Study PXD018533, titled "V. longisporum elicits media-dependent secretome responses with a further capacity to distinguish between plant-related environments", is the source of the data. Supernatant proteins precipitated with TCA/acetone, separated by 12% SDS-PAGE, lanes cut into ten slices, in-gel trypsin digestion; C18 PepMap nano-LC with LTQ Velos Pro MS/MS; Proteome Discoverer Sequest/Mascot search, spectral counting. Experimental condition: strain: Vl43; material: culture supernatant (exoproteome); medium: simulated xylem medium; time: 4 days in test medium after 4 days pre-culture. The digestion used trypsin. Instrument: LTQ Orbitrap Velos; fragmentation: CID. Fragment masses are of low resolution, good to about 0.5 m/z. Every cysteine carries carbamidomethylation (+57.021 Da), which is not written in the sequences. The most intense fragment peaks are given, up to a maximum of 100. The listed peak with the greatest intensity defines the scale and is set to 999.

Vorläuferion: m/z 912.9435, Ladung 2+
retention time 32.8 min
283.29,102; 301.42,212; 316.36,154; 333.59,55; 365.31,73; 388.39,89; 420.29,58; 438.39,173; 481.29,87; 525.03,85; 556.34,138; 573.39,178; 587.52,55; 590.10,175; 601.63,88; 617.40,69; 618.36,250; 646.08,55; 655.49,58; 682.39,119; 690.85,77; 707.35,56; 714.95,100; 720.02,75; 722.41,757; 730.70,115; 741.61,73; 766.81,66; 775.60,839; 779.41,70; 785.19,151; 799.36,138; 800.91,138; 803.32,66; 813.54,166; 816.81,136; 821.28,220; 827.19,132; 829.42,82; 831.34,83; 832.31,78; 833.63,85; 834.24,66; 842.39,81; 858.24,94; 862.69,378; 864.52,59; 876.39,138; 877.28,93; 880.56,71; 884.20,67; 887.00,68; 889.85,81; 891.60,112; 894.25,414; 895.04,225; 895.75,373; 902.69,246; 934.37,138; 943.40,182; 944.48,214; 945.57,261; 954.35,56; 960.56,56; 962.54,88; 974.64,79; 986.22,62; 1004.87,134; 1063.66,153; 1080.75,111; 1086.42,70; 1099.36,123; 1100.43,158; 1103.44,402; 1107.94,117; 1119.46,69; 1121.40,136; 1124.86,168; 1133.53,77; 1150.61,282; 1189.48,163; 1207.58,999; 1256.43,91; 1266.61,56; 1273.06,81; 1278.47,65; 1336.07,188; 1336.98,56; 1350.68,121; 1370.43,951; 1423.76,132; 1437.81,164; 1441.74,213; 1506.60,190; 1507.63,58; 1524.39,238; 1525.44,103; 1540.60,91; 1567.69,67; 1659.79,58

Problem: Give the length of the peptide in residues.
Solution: 18 amino acid residues.

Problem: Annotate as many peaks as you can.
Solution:
m/z 283.29: y3-H2O+
m/z 301.42: y3+
m/z 388.39: y4+
m/z 438.39: b5-NH3+
m/z 617.40: y6-H2O+
m/z 618.36: b6+
m/z 722.41: y7+
m/z 803.32: y8-H2O+
m/z 821.28: y8+
m/z 891.60: b9+
m/z 934.37: y9+
m/z 1063.66: y10+
m/z 1086.42: b11-NH3+
m/z 1103.44: b11+
m/z 1133.53: y11-NH3+
m/z 1150.61: y11+
m/z 1189.48: y12-H2O+
m/z 1207.58: y12+
m/z 1350.68: b13+
m/z 1370.43: y13+
m/z 1423.76: y14-H2O+
m/z 1437.81: b14+
m/z 1441.74: y14+
m/z 1506.60: b15-H2O+
m/z 1540.60: y15+

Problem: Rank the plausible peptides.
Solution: LGNVAYGSEIVSCSSPGK
Confidence in the match: 99%

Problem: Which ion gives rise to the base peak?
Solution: That peak, m/z 1207.58, is y12+: the last 12 residues (GSEIVSCSSPGK), charge 1+.

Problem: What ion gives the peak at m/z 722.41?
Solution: The peak at m/z 722.41 is y7+: the last 7 residues (SCSSPGK), charge 1+.